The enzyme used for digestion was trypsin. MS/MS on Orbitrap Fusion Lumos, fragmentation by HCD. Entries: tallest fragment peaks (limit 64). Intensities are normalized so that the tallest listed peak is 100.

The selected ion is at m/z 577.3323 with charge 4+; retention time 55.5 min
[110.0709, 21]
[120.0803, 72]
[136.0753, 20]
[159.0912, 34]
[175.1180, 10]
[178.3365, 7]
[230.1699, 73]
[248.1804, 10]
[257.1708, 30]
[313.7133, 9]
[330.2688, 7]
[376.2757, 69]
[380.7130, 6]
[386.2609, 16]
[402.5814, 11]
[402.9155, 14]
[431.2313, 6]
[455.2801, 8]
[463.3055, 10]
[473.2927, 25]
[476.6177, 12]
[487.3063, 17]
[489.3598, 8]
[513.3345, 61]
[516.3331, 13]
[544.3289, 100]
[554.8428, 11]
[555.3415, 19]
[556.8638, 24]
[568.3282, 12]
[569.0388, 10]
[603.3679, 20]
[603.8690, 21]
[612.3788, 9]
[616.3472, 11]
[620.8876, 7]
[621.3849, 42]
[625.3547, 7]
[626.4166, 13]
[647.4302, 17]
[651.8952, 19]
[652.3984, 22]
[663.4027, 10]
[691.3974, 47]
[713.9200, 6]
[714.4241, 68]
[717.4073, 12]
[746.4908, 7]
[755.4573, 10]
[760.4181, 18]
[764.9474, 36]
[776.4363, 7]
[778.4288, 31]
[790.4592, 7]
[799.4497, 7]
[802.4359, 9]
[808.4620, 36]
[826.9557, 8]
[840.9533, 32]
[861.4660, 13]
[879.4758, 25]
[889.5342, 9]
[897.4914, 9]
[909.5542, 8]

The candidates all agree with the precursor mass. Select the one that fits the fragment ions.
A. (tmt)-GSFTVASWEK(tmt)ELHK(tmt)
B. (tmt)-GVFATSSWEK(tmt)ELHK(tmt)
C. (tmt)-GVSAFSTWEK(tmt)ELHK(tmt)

Choose C, (tmt)-GVSAFSTWEK(tmt)ELHK(tmt). b and y ions with a match: 14 for A, 16 for B and 21 for C.

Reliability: 0.99
Fragment matches: 544.3289 [b4]; 230.1699 [whole tag]; 120.0803 [immonium F]; 376.2757 [y1]; 714.4241 [y7^2]; 513.3345 [y2]; 691.3974 [b5]; 621.3849 [y6^2]; 764.9474 [y8^2]; 808.4620 [y9^2]; 159.0912 [immonium W]; 840.9533 [b11^2]; 778.4288 [b6]; 257.1708 [y2^2]; 879.4758 [b7]; 473.2927 [b3]; 556.8638 [y5^2]; 110.0709 [immonium H]; 760.4181 [b6-H2O]; 487.3063 [int(EK(tmt))]; 386.2609 [b2]; 516.3331 [a4]; 626.4166 [y3]; 861.4660 [b7-H2O]; 476.6177 [y7^3]; 616.3472 [int(EK(tmt)E)]; 663.4027 [a5]; 755.4573 [y4]; 612.3788 [y6-H2O^2]; 897.4914 [b12^2]; 313.7133 [y3^2]; 455.2801 [b3-H2O]; 776.4363 [b10^2]